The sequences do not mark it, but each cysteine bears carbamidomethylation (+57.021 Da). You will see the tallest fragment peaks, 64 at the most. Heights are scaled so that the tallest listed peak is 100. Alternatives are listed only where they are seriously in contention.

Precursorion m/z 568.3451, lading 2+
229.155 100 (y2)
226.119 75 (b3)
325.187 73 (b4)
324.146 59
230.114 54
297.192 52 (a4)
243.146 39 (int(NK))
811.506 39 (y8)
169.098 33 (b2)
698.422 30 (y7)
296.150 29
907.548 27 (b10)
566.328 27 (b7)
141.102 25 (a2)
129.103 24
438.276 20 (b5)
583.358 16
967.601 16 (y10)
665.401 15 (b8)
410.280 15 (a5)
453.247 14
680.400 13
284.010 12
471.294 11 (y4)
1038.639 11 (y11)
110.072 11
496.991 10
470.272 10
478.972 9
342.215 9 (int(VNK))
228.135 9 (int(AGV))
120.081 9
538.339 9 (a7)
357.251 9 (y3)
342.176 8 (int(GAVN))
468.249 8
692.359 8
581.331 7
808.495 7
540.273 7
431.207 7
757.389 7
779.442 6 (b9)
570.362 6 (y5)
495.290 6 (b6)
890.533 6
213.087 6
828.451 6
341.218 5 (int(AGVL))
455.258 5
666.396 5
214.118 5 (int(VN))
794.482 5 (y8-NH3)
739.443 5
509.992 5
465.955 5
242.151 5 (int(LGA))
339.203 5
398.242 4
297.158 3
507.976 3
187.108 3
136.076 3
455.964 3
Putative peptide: PAGVLGAVNKPL (0.99)
Modifications: none
Molecular formula: C52H90N14O14
Calculated mass: 1134.6761 Da
Mass error: -0.4 ppm
Intensity explained: 64%
Source protein: Sister chromatid cohesion protein PDS5 homolog A (PDS5A, Q29RF7)
Protein positions: 1137-1148
Organism: Homo sapiens
Observed mass: 1134.676 Da
Stretches of unproven order: P11-L12

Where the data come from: The sample analysed here came from Homo sapiens. The data were collected using HCD fragmentation.